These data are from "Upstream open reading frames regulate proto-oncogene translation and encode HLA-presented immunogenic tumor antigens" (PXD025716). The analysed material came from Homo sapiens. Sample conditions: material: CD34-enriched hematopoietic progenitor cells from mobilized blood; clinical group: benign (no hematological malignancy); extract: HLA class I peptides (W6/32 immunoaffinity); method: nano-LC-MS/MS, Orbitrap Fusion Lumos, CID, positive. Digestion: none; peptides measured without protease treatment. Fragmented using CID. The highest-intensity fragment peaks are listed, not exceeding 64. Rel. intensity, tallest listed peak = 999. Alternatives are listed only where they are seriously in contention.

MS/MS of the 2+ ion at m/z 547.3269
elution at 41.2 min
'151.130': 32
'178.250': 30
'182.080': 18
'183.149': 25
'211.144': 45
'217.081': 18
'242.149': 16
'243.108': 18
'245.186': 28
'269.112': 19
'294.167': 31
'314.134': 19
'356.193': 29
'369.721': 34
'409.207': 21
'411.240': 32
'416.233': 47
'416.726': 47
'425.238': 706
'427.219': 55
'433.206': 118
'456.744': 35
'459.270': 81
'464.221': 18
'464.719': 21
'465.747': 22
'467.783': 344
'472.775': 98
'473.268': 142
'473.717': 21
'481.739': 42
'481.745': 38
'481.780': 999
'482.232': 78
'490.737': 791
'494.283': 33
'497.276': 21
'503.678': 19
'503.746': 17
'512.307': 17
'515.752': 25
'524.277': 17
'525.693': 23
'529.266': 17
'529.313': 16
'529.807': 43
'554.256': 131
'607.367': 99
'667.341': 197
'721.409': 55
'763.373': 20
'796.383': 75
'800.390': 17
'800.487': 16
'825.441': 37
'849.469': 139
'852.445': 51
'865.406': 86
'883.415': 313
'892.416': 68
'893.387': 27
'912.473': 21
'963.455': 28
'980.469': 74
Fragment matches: 481.780 is b8²⁺ | 425.238 is b7²⁺ | 473.268 is b8-NH3²⁺ | 849.469 is b7 | 607.367 is b5 | 472.775 is b8-H2O²⁺ | 721.409 is b6 | 416.233 is b7-H2O²⁺ | 416.726 is b7-NH3²⁺ | 494.283 is b4 | 294.167 is b2 | 356.193 is internal LNQ | 245.186 is y2 | 243.108 is internal NQ | 800.487 is y7 | 242.149 is internal QI
Candidates:
- HRTVLNQIL 99%
Mods: none
Chemical formula: C48H84N16O13
Theoretical neutral mass: 1092.6404 Da
Error: -1.0 ppm
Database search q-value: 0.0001
Taxon: Homo sapiens
Precursor neutral mass: 1092.639 Da
Apparently also in the isolation window: LPSELERSY, 2+, precursor 547.28. Ions: 182.080 is y1 | 211.144 is b2 | 269.112 is y2 | 427.219 is b4 | 554.256 is y4 | 667.341 is y5 | 796.383 is y6 | 825.441 is b7 | 883.415 is y7 | 912.473 is b8 | 980.469 is y8